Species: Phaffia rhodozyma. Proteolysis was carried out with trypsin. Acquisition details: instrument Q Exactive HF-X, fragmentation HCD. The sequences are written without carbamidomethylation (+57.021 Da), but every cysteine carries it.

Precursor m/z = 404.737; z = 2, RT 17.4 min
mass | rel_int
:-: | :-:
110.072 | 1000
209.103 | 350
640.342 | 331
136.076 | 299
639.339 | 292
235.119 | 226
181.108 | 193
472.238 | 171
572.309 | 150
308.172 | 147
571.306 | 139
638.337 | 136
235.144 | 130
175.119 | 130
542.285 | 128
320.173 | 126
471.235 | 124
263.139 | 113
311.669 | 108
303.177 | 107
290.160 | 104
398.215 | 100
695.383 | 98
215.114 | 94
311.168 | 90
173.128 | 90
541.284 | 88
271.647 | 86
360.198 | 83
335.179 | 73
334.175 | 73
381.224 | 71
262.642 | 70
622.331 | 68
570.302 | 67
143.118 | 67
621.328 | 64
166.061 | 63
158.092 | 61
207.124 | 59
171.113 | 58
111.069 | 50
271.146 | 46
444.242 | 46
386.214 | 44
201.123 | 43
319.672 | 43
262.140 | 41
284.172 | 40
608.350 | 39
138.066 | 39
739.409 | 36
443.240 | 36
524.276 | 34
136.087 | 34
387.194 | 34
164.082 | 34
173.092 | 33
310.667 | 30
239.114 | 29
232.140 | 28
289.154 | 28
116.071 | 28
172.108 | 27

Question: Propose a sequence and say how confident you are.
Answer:
1. LSINPHK: 95%

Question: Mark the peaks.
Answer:
mz,ion
284.172,y2 +HK
381.224,y3 +P
608.350,y5 +IN
695.383,y6 +S
201.123,b2 +LS
173.128,a2
110.072,imm H
Apparently also in the isolation window: HAVYVPHTAGR (3+, m/z 403.22): y1 175.119, b2 209.103, y2 232.140, y3 303.177, b3 308.172, b4 471.235, y5 541.284, b5 570.302, y6 638.337